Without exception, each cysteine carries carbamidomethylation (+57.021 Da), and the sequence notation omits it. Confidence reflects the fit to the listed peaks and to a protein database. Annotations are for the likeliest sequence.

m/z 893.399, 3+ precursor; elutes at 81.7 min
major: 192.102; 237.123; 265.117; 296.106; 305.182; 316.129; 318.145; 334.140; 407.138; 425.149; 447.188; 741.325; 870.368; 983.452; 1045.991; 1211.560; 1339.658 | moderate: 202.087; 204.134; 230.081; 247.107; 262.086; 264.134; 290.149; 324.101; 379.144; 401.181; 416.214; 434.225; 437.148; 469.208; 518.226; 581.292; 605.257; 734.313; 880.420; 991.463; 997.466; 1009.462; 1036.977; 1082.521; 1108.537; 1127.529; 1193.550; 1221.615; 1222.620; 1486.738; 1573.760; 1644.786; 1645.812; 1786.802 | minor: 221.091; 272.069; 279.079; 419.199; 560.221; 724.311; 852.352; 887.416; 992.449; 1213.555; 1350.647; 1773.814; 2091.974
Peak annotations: 204.134: y2 | 305.182: y3 | 434.225: y4 | 581.292: y5 | 741.325: y6 | 870.368: y7 | 983.452: y8 | 1082.521: y9 | 1211.560: y10 | 1339.658: y11 | 1486.738: y12 | 1573.760: y13 | 1644.786: y14 | 887.416: y15++ | 997.466: y17++ | 1045.991: y18++ | 1127.529: y19++ | 265.117: b2 | 425.149: b3 | 734.313: b12++ | 416.214: y4-H2O | 852.352: y7-H2O | 1193.550: y10-H2O | 1036.977: y18-H2O++ | 247.107: b2-H2O | 407.138: b3-H2O | 237.123: a2 | 221.091: internal-GY | 262.086: internal-TC | 296.106: internal-CY-CO | 318.145: internal-YPG | 324.101: internal-CY | 437.148: internal-ECF | 447.188: internal-PGYE | 518.226: internal-PGYEA | 605.257: internal-PGYEAS
Peptide call: YTCYPGYEASFKEVIECFETGK [almost certain]
Mods: only the fixed ones | Chemical formula: C121H172N26O39S2 | Explained intensity: 71% | Cleavages seen: 18 of 21

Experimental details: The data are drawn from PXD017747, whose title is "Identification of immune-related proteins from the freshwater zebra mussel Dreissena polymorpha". Sample from Dreissena polymorpha. Enzyme used for proteolysis: trypsin. These spectra were measured on Q Exactive HF.